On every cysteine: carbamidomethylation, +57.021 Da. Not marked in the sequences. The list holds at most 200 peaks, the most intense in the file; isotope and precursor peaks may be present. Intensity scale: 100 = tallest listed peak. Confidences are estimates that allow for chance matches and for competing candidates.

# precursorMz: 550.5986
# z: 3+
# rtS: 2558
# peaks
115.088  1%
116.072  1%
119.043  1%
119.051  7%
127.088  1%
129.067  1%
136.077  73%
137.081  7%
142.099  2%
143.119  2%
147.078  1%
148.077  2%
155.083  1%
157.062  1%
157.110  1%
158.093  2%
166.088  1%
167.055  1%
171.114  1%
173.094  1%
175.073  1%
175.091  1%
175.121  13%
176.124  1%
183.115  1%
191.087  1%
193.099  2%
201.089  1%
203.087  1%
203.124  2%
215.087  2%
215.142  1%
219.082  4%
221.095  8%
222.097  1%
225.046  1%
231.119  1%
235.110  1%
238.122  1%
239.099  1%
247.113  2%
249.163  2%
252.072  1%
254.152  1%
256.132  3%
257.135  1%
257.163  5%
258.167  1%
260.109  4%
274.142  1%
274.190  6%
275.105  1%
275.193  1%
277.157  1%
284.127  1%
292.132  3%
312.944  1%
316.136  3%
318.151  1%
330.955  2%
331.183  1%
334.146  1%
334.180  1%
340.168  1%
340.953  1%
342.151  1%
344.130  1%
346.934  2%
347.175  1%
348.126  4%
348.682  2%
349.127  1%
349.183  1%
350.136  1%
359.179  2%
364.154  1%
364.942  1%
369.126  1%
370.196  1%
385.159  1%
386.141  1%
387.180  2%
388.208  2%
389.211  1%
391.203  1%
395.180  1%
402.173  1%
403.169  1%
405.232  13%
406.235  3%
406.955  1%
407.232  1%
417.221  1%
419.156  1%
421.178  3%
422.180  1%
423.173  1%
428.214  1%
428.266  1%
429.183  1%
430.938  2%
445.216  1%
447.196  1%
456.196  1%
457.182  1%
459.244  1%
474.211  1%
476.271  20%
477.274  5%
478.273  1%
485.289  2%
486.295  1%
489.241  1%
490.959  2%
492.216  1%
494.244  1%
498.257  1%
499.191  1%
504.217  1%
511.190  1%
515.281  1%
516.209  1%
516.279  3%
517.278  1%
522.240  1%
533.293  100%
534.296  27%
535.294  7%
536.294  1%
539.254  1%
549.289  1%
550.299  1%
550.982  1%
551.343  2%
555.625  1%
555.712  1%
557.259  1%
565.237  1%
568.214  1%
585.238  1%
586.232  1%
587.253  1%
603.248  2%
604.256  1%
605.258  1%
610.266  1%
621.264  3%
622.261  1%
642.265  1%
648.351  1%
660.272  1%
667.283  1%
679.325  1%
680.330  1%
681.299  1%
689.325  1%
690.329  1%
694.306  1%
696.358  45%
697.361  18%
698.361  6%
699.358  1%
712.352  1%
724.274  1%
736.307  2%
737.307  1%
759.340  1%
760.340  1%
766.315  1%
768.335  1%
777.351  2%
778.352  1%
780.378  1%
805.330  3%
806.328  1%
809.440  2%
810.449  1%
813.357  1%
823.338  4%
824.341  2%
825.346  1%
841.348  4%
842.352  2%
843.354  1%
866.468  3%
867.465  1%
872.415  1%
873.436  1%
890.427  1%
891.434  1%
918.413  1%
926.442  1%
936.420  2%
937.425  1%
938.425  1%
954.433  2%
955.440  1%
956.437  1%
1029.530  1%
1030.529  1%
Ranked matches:
  SSVM[+15.9949]AEYGLYGAMVR: 0.99
Modified residues: oxidation on M4
Share of listed intensity explained: 83%
Residues the ladder does not order: none
Peaks accounted for: [(175.12, "y1+ +R"), (274.19, "y2+ +V"), (405.23, "y3+ +M"), (476.27, "y4+ +A"), (533.29, "y5+ +G"), (696.36, "y6+ +Y"), (348.68, "y6++"), (809.44, "y7+ +L"), (866.47, "y8+ +G"), (1029.53, "y9+ +Y"), (175.07, "b2+ +SS"), (274.14, "b3+ +V"), (421.18, "b4+ +M[+15.9949]"), (492.22, "b5+ +A"), (621.26, "b6+ +E"), (841.35, "b8+ +YG"), (954.43, "b9+ +L"), (157.11, "y1-H2O+"), (158.09, "y1-NH3+"), (257.16, "y2-NH3+"), (388.21, "y3-NH3+"), (459.24, "y4-NH3+"), (679.33, "y6-NH3+"), (340.17, "y6-NH3++"), (157.06, "b2-H2O+"), (256.13, "b3-H2O+"), (403.17, "b4-H2O+"), (474.21, "b5-H2O+"), (557.26, "b6-CH4SO+"), (603.25, "b6-H2O+"), (766.32, "b7-H2O+"), (777.35, "b8-CH4SO+"), (823.34, "b8-H2O+"), (936.42, "b9-H2O+"), (147.08, "a2+"), (813.36, "a8+"), (926.44, "a9+"), (129.07, "internal-GA"), (143.12, "internal-GL-CO"), (171.11, "internal-GL"), (173.09, "internal-AE-CO"), (175.09, "internal-AM-CO"), (191.09, "internal-M[+15.9949]A-CO"), (193.10, "internal-YG-CO"), (201.09, "internal-AE"), (203.09, "internal-AM"), (203.12, "internal-MV-CO"), (219.08, "internal-M[+15.9949]A"), (221.10, "internal-YG"), (231.12, "internal-MV"), (247.11, "internal-VM[+15.9949]"), (249.16, "internal-LY-CO"), (260.11, "internal-GAM"), (277.16, "internal-LY"), (292.13, "internal-YGA"), (316.14, "internal-SVM[+15.9949]-H2O"), (318.15, "internal-VM[+15.9949]A"), (334.15, "internal-SVM[+15.9949]"), (334.18, "internal-YGL"), (348.13, "internal-M[+15.9949]AE"), (350.14, "internal-EYG"), (359.18, "internal-GAMV"), (364.15, "internal-AEY"), (391.20, "internal-GLYG"), (423.17, "internal-YGAM"), (447.20, "internal-VM[+15.9949]AE"), (511.19, "internal-M[+15.9949]AEY"), (136.08, "imm(Y)"), (137.08, "imm(Y) isotope"), (176.12, "y1+ isotope"), (222.10, "internal-YG isotope"), (257.14, "b3-H2O+ isotope"), (258.17, "y2-NH3+ isotope"), (275.19, "y2+ isotope"), (349.13, "internal-M[+15.9949]AE isotope"), (349.18, "y6++ isotope"), (389.21, "y3-NH3+ isotope"), (406.24, "y3+ isotope"), (422.18, "b4+ isotope"), (477.27, "y4+ isotope"), (478.27, "y4+ 2nd isotope"), (534.30, "y5+ isotope"), (604.26, "b6-H2O+ isotope"), (605.26, "b6-H2O+ 2nd isotope"), (680.33, "y6-NH3+ isotope"), (697.36, "y6+ isotope"), (698.36, "y6+ 2nd isotope"), (699.36, "y6+ 3rd isotope"), (778.35, "b8-CH4SO+ isotope"), (810.45, "y7+ isotope"), (824.34, "b8-H2O+ isotope"), (825.35, "b8-H2O+ 2nd isotope"), (842.35, "b8+ isotope"), (843.35, "b8+ 2nd isotope"), (867.47, "y8+ isotope"), (937.43, "b9-H2O+ isotope"), (938.43, "b9-H2O+ 2nd isotope"), (955.44, "b9+ isotope"), (956.44, "b9+ 2nd isotope"), (1030.53, "y9+ isotope")]

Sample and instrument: Sample: Homo sapiens. Fragmentation | HCD.